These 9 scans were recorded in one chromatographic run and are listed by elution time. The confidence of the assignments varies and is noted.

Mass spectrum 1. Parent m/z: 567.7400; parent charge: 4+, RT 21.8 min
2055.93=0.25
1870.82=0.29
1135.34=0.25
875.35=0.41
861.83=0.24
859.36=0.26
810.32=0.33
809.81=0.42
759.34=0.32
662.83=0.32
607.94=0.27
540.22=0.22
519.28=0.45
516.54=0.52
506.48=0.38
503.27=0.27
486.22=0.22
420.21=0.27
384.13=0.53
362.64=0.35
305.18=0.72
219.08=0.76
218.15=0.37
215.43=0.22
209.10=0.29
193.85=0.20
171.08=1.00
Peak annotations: 218.15 y2+ +AK | 305.18 y3+ +S | 420.21 y4+ +D | 519.28 y5+ +V | 384.13 b3+ +DMH | 516.54 b12+++ | 809.81 b13++ +A | 540.22 b13+++ | 875.35 b14++ +M | 219.08 a2+ | 209.10 internal HA
Call: DMHAC[Carbamidomethyl]HEHRPEM[Oxidation]AMVDSAK
Conf.: more likely than not, 70%
Alternatives: DMHAC[Carbamidomethyl]HEHRPEMAM[Oxidation]VDSAK, less likely, 15%
The site of the modification is ambiguous.
From protein: Isocitrate dehydrogenase [NADP] (icdA, Q1LGX5)
Species: Cupriavidus metallidurans
Observed mass: 2266.931 Da

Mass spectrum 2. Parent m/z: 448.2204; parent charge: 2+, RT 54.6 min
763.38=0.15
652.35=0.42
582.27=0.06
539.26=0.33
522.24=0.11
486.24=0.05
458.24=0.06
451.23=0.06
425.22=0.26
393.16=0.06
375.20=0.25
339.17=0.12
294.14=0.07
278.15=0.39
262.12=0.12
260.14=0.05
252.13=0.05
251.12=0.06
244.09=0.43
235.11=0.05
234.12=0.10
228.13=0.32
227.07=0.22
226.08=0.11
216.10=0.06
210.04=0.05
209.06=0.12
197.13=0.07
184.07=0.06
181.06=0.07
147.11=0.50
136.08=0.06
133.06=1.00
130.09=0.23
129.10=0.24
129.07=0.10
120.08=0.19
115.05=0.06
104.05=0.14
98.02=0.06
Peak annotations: 147.11 y1+ +K | 278.15 y2+ +M | 425.22 y3+ +F | 539.26 y4+ +N | 652.35 y5+ +L | 244.09 b2+ +DQ | 129.10 y1-H2O+ | 130.09 y1-NH3+ | 260.14 y2-H2O+ | 522.24 y4-NH3+ | 763.38 y6-NH3+ | 226.08 b2-H2O+ | 227.07 b2-NH3+ | 339.17 b3-H2O+ | 216.10 a2+ | 228.13 internal LN | 234.12 internal NF-CO | 262.12 internal NF | 375.20 internal LNF | 393.16 internal NFM | 104.05 imm(M) | 120.08 imm(F)
Call: DQLNFMK
Conf.: almost certain, 99%
Modifications: none
From protein: DUF934 domain-containing protein (Rmet_2815, Q1LJI8)
Species: Cupriavidus metallidurans
Observed mass: 894.426 Da
Residues the ladder does not order: D1-Q2

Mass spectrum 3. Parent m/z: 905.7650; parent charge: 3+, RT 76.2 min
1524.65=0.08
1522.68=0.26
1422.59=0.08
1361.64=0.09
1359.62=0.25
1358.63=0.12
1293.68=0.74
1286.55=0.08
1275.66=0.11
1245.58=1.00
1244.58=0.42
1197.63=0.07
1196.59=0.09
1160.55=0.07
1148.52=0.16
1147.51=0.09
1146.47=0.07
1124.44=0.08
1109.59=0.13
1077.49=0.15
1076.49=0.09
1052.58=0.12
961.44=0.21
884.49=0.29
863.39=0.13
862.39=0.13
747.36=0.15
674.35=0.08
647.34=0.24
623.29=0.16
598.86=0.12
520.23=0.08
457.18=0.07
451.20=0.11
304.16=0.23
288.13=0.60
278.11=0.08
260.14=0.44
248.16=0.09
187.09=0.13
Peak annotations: 248.16 y2+ +TK | 674.35 y6+ | 884.49 y8+ +PL | 1052.58 y10+ +PA | 1109.59 y11+ +G | 1293.68 y13+ +PS | 647.34 y13++ | 1146.47 b11+ | 1422.59 b13+ +YI | 1275.66 y13-H2O+ | 457.18 internal PDPM[Oxidation]
Call: GQPDPM[Oxidation]QTSMGYIPSGPAPLTSHTTK
Conf.: about even, 45%
Alternatives: GQPDPMQTSM[Oxidation]GYIPSGPAPLTSHTTK, about even, 45%
The site of the modification is ambiguous.
From protein: Pseudouridine synthase (Rmet_2034, Q1LLR3)
Species: Cupriavidus metallidurans
Observed mass: 2714.273 Da
Further peaks fit a co-eluting peptide: TWYNPADVDVQTDER [z=2] - 288.13 b2+ | 304.16 y2+ | 451.20 b3+ | 747.36 y6+ | 862.39 y7+ | 1244.58 y11+ | 1358.63 y12+

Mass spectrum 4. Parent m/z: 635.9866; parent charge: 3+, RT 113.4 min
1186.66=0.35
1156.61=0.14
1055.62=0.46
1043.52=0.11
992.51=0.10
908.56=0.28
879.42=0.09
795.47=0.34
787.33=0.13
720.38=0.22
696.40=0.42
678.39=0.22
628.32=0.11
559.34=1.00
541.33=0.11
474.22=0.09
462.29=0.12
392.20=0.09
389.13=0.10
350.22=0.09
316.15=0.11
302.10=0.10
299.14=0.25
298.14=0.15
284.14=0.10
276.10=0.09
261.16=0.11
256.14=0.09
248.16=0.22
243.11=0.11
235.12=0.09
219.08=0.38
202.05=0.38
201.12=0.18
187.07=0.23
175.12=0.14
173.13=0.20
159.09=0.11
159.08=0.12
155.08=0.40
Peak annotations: 248.16 y2+ +TK | 462.29 y4+ +TL | 559.34 y5+ +P | 696.40 y6+ +H | 795.47 y7+ +V | 908.56 y8+ +L | 1055.62 y9+ +F | 1186.66 y10+ +M | 219.08 b2+ +AM[Oxidation] | 276.10 b3+ +G | 541.33 y5-H2O+ | 678.39 y6-H2O+ | 155.08 b2-CH4SO+ | 787.33 b8-CH4SO+ | 159.08 internal GE-CO | 173.13 internal SL-CO | 187.07 internal GE | 201.12 internal SL | 235.12 internal HP | 261.16 internal FL | 298.14 internal DSL-H2O | 302.10 internal GED | 316.15 internal DSL | 350.22 internal LVH | 389.13 internal GEDS | 392.20 internal LMF
Call: AM[Oxidation]GEDSLMFLVHPTLTK
Conf.: almost certain, 99%
Modifications: oxidation on M2
From protein: Aminotransferase (DegT/DnrJ/EryC1/StrS-family) (Rmet_2724, Q1LJS9)
Species: Cupriavidus metallidurans
Observed mass: 1904.938 Da
Residues the ladder does not order: A1-M2, E4-L7, T14-L15, T16-K17

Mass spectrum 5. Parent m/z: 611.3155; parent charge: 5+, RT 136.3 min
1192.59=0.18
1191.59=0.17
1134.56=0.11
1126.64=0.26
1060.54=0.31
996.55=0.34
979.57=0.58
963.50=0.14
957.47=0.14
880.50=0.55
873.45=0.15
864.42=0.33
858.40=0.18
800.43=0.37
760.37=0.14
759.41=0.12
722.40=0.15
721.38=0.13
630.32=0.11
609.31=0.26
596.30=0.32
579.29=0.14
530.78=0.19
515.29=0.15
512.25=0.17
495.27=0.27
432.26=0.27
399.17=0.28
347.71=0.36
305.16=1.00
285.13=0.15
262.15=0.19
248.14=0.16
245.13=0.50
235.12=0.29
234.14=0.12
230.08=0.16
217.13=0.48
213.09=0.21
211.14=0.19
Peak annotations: 262.15 y2+ +SR | 432.26 y4+ +GL | 579.29 y5+ +M[Oxidation] | 864.42 y8+ +GID | 963.50 y9+ +V | 1060.54 y10+ +P | 530.78 y10++ | 211.14 b2+ +PI | 495.27 b4+ +FH | 248.14 b4++ | 609.31 b5+ +N | 305.16 b5++ | 722.40 b6+ +L | 515.29 y5-CH4SO+ | 630.32 y6-CH4SO+ | 800.43 y8-CH4SO+ | 996.55 y10-CH4SO+ | 213.09 internal PD | 235.12 internal HP | 399.17 internal PDW
Call: PIFHNLPDWLAHLETAHPVGIDM[Oxidation]GLSR
Conf.: highly likely, 90%
Modifications: oxidation on M23
From protein: Dihydrofolate synthase/folylpolyglutamate synthase (folC, Q1LKI6)
Species: Cupriavidus metallidurans
Observed mass: 3051.541 Da
Residues the ladder does not order: P1-I2, F3-H4, P7-H17, G20-D22, G24-L25, S26-R27
Further peaks fit a co-eluting peptide: EPHVPEALFALDNVVLLPHVASGTHETR [z=5] - 760.37 b7+ | 858.40 y8+ | 873.45 b8+ | 957.47 y9+ | 1191.59 y11+

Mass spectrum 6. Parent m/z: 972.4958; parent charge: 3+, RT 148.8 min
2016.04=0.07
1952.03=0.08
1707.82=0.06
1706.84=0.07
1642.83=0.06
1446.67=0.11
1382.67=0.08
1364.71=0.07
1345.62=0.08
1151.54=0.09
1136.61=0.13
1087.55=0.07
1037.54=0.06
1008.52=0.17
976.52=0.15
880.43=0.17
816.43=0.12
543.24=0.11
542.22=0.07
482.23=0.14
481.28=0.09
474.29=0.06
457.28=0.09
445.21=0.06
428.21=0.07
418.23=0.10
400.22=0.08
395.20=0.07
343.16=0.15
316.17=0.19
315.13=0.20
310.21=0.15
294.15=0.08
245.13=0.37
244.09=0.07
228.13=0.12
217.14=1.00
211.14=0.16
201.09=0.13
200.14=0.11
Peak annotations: 294.15 y2+ +M[Oxidation]K | 395.20 y3+ +T | 482.23 y4+ +S | 880.43 y8+ | 1151.54 y11+ +GDV | 1345.62 y13+ +GH | 1446.67 y14+ +T | 1706.84 y16+ +FI | 2016.04 y19+ +PIV | 1008.52 y19++ | 245.13 b2+ +MI | 316.17 b3+ +A | 445.21 b4+ +E | 418.23 y4-CH4SO+ | 816.43 y8-CH4SO+ | 1087.55 y11-CH4SO+ | 1382.67 y14-CH4SO+ | 1642.83 y16-CH4SO+ | 1952.03 y19-CH4SO+ | 976.52 y19-CH4SO++ | 542.22 b5-NH3+ | 217.14 a2+ | 200.14 internal NI-CO | 201.09 internal AE | 211.14 internal IP | 228.13 internal NI | 244.09 internal EN | 310.21 internal PIV | 315.13 internal AEN | 343.16 internal NID | 428.21 internal IAEN | 457.28 internal PIVF
Call: MIAENIDIPIVFITGHGDVPMAVSTM[Oxidation]K
Conf.: highly likely, 90%
Modifications: oxidation on M26
From protein: Two component transcriptional regulator, LuxR family (Rmet_1194, Q1LP46)
Species: Cupriavidus metallidurans
Observed mass: 2914.466 Da
Residues the ladder does not order: M1-I2, N5-I8, P9-V11, F12-I13, G15-H16, G17-V19, P20-V23, M26-K27

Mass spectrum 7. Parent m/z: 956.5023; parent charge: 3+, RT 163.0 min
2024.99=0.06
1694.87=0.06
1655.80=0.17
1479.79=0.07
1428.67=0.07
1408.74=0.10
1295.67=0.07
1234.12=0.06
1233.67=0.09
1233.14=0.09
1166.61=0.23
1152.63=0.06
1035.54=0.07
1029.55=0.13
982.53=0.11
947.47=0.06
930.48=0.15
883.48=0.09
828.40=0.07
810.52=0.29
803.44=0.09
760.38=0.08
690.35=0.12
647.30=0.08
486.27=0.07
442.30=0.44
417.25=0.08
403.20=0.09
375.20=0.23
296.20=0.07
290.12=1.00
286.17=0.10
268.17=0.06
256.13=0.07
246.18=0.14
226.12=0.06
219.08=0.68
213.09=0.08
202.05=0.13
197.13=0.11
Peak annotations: 246.18 y2+ +VK | 442.30 y4+ +PV | 1233.14 y23++ | 219.08 b2+ +AM[Oxidation] | 290.12 b3+ +A | 403.20 b4+ +I | 226.12 b3-CH4SO+ | 375.20 a4+ | 197.13 internal PV | 213.09 internal PD | 256.13 internal PSA | 296.20 internal PVV
Call: AM[Oxidation]AIPDLLGGHITMMFDNLPSALPVVK
Conf.: about even, 60%
Observed mass: 2866.485 Da

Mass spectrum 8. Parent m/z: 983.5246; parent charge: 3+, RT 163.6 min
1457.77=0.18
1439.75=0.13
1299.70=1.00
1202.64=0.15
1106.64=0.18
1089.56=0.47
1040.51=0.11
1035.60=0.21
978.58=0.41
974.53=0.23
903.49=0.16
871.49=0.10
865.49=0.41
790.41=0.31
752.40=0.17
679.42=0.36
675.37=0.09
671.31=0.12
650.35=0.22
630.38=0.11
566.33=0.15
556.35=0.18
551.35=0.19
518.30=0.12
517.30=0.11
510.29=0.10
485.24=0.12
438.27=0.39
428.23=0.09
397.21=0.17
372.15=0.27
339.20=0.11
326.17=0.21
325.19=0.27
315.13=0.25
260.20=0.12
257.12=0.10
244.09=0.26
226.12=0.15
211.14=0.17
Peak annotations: 260.20 y2+ +LK | 517.30 y4+ +QE | 630.38 y5+ +L | 790.41 y6+ +C[Carbamidomethyl] | 903.49 y7+ +L | 974.53 y8+ +A | 1089.56 y9+ +D | 1202.64 y10+ +I | 1299.70 y11+ +P | 650.35 y11++ | 1457.77 y13+ +GT | 211.14 b2+ +LP | 339.20 b3+ +Q | 438.27 b4+ +V | 551.35 b5+ +L | 679.42 b6+ +Q | 865.49 b7+ +W | 978.58 b8+ +L | 1035.60 b9+ +G | 1106.64 b10+ +A | 1439.75 y13-H2O+ | 226.12 internal PQ | 244.09 internal QD | 257.12 internal GAQ | 315.13 internal AQD | 325.19 internal PQV | 326.17 internal PID | 372.15 internal GAQD | 397.21 internal PIDA | 428.23 internal LQW | 510.29 internal PIDAL | 566.33 internal PQVLQ | 752.40 internal PQVLQW
Call: LPQVLQWLGAQDAAGTPIDALC[Carbamidomethyl]LQELK
Conf.: almost certain, 98%
Modifications: carbamidomethylation on C22
From protein: Exodeoxyribonuclease III (Xth) (xthA2, Q1LP51)
Species: Cupriavidus metallidurans
Observed mass: 2947.552 Da
Residues the ladder does not order: L1-P2, Q11-A14, G15-T16, Q24-E25, L26-K27

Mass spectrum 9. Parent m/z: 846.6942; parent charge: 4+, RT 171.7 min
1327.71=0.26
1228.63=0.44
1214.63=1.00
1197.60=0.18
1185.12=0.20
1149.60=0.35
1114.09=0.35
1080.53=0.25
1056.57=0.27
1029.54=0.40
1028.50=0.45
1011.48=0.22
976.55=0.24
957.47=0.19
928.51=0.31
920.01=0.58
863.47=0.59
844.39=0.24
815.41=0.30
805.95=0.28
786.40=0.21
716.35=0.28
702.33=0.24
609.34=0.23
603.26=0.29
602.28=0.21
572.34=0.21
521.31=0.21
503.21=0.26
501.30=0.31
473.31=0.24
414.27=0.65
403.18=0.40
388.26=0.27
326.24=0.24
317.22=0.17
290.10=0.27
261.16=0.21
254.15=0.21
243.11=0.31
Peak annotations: 317.22 y3+ +VAK | 388.26 y4+ +A | 805.95 y15++ | 863.47 y16++ +D | 920.01 y17++ +I | 976.55 y18++ +L | 1056.57 y19++ +C[Carbamidomethyl] | 1114.09 y20++ +D | 1149.60 y21++ +A | 1185.12 y22++ +A | 1228.63 y23++ +S | 403.18 b4+ | 716.35 b7+ +IEA | 815.41 b8+ +V | 928.51 b9+ +L | 1080.53 b20-H2O++ | 290.10 internal SSD
Call: ISSDIEAVLSAADC[Carbamidomethyl]LIDFTRPEGTLAHLAVAK
Conf.: highly likely, 90%
Modifications: carbamidomethylation on C14
From protein: 4-hydroxy-tetrahydrodipicolinate reductase (dapB, Q1LJ29)
Species: Cupriavidus metallidurans
Observed mass: 3382.748 Da
Residues the ladder does not order: I1-D4, I5-A7, F18-L28, V30-K32

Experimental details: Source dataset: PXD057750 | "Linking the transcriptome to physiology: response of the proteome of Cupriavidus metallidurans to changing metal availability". This sample is of Cupriavidus metallidurans CH34 origin. Cleavage enzyme: trypsin. MS/MS on Orbitrap Exploris 480, fragmentation by HCD.